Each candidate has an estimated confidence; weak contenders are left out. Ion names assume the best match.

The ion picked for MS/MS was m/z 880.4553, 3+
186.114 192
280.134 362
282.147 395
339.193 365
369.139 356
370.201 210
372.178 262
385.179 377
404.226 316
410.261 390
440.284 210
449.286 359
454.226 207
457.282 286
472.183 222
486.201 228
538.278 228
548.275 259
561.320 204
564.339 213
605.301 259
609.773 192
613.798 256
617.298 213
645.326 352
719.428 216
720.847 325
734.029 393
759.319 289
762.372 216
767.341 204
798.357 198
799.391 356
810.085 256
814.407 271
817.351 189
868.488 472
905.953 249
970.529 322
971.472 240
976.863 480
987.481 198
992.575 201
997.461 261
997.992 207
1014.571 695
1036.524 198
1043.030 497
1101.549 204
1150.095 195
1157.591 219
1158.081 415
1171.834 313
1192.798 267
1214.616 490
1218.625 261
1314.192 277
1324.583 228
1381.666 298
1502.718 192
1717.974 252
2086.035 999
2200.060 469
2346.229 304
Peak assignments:
1043.030	y21++
868.488	y8
2200.060	y22
538.278	b5-NH3
440.284	b4
561.320	y5
767.341	y16-NH3++
992.575	b9
Interpretation: NVLLDPQLVPGGGASEMAVAHALTEK with a sodium ion in place of a proton (+21.982 Da); the site is not settled, about even, 40%
Neutral mass: 2638.344 Da

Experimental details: Sampled organism(s): Mus musculus. Proteins were proteolysed with trypsin. The data come from timsTOF Pro. Where isotope peaks gave a fragment's charge, it was converted to its singly charged m/z.